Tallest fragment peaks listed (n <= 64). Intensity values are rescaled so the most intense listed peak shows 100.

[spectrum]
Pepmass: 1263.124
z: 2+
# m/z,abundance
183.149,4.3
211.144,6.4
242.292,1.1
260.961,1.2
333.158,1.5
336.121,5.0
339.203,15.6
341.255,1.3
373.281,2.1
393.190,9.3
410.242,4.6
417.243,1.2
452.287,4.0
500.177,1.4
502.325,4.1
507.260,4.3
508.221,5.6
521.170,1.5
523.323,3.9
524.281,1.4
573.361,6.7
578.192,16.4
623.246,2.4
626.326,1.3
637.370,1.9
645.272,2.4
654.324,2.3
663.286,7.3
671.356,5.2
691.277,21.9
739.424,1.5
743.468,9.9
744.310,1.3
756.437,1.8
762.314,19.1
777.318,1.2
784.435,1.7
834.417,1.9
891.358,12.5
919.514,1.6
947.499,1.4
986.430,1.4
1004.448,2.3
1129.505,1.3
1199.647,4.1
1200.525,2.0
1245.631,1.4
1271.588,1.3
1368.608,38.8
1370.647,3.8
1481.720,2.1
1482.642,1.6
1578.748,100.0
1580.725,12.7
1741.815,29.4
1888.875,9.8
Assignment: IPLQANFYPLPAATYIEDDSMR - 0.98
Modified residues: none | Elemental formula: C115H173N27O35S | Calculated mass: 2524.2308 Da | Intensity explained: 61% | Cleavages seen: 11 of 21 | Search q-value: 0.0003 | Organism: Trichoplusia ni | Observed mass: 2524.233 Da | Stretches of unproven order: I1-P2, L3-Q4, P9-L10, P11-A12, A13-E17, S20-R22
Annotated peaks: y14 = 1578.748 | y12 = 1368.608 | y15 = 1741.815 | internal-PLQ = 339.203 | y16 = 1888.875 | y3 = 393.190 | b2 = 211.144 | y4 = 508.221 | internal-PLQANF = 671.356 | internal-PLQA = 410.242 | a2 = 183.149 | b4 = 452.287 | b5 = 523.323 | y5 = 623.246 | y10 = 1200.525 | b6 = 637.370 | a7 = 756.437 | b7 = 784.435 | internal-ANF = 333.158 | b8 = 947.499 | internal-PLQAN = 524.281

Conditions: Species in the dataset: Spodoptera frugiperda and Trichoplusia ni. Experimental condition: strain: High Five; material: cells; extract: tryptic peptides, high pH reversed-phase prefractionated; method: MaxQuant Andromeda peak list, HCD FTMS. Peptides were generated by digestion with trypsin. Where isotope peaks gave a fragment's charge, it was converted to its singly charged m/z.